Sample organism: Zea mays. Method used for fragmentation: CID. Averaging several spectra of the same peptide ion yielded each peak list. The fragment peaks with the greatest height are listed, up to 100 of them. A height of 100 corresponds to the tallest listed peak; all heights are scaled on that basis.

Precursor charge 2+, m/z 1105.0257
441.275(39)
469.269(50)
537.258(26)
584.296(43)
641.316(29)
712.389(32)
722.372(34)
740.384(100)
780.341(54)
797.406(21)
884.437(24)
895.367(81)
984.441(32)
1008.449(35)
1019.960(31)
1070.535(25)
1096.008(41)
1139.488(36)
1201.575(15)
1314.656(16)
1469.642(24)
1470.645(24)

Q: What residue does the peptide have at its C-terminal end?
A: Lysine (K).

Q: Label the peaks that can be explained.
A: 537.258: y5, 780.341: y8 +GGE, 895.367: y9 +D, 1008.449: y10 +I, 1139.488: y11 +M, 1469.642: y15, 984.441: y21^2, 1019.960: y22^2 +A, 469.269: b6, 584.296: b7 +N[Deamidated], 641.316: b8 +G, 740.384: b9 +V, 797.406: b10 +G, 884.437: b11 +S, 1070.535: b13 +SV, 1201.575: b14 +M, 1314.656: b15 +I, 722.372: b9-18, 441.275: a6, 712.389: a9, 1096.008: p-18^2, 1470.645: y15 13C

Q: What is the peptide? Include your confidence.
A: GLAGGLN[Deamidated]GVGSSVMIDGGEFDGAK
Estimated probability: 0.99

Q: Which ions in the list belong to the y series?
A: y5, y8, y9, y10, y11, y15, y21 and y22.

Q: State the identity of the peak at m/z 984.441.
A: Peak at m/z 984.441, assigned y21^2: the last 21 residues (GGLNGVGSSVMIDGGEFDGAK), charge 2+.